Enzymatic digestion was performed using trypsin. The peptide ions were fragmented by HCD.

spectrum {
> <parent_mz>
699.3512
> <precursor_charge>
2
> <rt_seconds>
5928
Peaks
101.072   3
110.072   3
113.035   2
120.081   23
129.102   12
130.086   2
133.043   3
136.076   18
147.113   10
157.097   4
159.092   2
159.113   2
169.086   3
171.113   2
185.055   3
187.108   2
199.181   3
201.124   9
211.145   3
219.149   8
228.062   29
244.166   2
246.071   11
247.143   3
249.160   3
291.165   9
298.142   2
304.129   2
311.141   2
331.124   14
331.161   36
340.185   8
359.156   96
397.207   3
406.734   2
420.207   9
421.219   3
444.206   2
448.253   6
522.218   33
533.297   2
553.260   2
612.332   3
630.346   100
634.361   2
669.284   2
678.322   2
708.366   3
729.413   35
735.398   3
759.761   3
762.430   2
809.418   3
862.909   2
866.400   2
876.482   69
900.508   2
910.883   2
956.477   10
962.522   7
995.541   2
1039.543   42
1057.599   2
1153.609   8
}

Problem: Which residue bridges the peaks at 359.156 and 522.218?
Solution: The gap amounts to 163.062; the matching residue is tyrosine (Y) at residue mass 163.063.

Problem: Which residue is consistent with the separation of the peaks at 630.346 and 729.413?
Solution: Observed difference: 99.067. Matching residue: valine (V). Residue mass: 99.068.

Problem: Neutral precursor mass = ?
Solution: A neutral mass of 1396.688 Da follows from (m/z − 1.00728) × 2.

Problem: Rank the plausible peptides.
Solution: (carb)-SDLYFVPLEGSK
P(correct): 99%
Not ruled out: none

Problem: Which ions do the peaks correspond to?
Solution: 630.346 [y6] | 359.156 [b3] | 876.482 [y8] | 1039.543 [y9] | 331.161 [a3] | 729.413 [y7] | 522.218 [b4] | 228.062 [b2-H2O] | 120.081 [immonium F] | 136.076 [immonium Y] | 129.102 [y1-H2O] | 246.071 [b2] | 147.113 [y1] | 420.207 [y4] | 291.165 [y3] | 219.149 [internal FV-CO] | 340.185 [internal PLE] | 211.145 [internal PL] | 612.332 [y6-H2O] | 247.143 [internal FV] | 397.207 [internal PLEG] | 669.284 [b5] | 533.297 [y5] | 130.086 [y1-NH3] | 311.141 [internal YF]

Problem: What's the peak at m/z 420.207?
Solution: The ion y4 gives the peak at m/z 420.207; it corresponds to the last 4 residues (EGSK), charge 1+.

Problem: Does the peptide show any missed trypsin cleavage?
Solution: No missed sites.